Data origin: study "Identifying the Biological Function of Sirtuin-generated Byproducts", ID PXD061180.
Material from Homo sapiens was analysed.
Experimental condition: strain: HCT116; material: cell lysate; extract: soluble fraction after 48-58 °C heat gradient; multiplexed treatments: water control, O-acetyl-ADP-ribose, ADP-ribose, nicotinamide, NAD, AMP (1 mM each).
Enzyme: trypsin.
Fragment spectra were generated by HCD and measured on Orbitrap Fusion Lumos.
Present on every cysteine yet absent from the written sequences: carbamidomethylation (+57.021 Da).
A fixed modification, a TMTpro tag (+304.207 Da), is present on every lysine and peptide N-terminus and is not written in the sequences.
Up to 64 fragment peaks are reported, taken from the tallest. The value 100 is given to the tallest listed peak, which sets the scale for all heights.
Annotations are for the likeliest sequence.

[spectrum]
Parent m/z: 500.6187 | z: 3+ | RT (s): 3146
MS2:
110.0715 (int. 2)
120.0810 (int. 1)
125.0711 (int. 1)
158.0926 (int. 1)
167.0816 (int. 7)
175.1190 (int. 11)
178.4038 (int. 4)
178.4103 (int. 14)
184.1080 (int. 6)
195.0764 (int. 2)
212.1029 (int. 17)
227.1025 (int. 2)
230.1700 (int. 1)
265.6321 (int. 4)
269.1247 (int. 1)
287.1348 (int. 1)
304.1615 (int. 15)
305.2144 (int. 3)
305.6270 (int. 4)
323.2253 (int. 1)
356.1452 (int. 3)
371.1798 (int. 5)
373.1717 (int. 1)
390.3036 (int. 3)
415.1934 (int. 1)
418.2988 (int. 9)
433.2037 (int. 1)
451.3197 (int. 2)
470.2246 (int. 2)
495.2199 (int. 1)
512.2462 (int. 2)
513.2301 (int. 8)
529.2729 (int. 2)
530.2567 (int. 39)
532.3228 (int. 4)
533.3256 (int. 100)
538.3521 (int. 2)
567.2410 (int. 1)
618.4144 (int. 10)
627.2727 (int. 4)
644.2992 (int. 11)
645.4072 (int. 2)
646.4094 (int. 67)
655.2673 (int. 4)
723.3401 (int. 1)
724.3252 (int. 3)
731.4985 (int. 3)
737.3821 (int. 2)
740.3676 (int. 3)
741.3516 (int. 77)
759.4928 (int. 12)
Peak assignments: 533.3256 -> b2; 741.3516 -> y6; 646.4094 -> b3; 530.2567 -> y4; 212.1029 -> internal PN; 304.1615 -> y2; 759.4928 -> b4; 175.1190 -> y1; 644.2992 -> y5; 618.4144 -> a3; 418.2988 -> b1; 513.2301 -> y4-NH3; 184.1080 -> internal PN-CO; 371.1798 -> y6++; 265.6321 -> y4++; 627.2727 -> y5-NH3; 724.3252 -> y6-NH3; 356.1452 -> internal PQ(deam)E; 390.3036 -> a1; 305.2144 -> whole tag; 731.4985 -> a4; 227.1025 -> internal PQ(deam); 512.2462 -> y4-H2O; 287.1348 -> y2-NH3; 158.0926 -> y1-NH3; 433.2037 -> y3; 415.1934 -> y3-H2O; 723.3401 -> y6-H2O; 567.2410 -> internal PNPQ(deam)E
Interpretation: IDIIPNPQ(deam)ER
Estimated confidence: almost certain
Modifications: deamidation on Q8
Elemental formula: C60[13C]7H111N15[15N]2O21
Calculated mass: 1498.8316 Da
Mass error: +1.8 ppm
Cleavages seen: 9 of 9
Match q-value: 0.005
Stretches of unproven order: none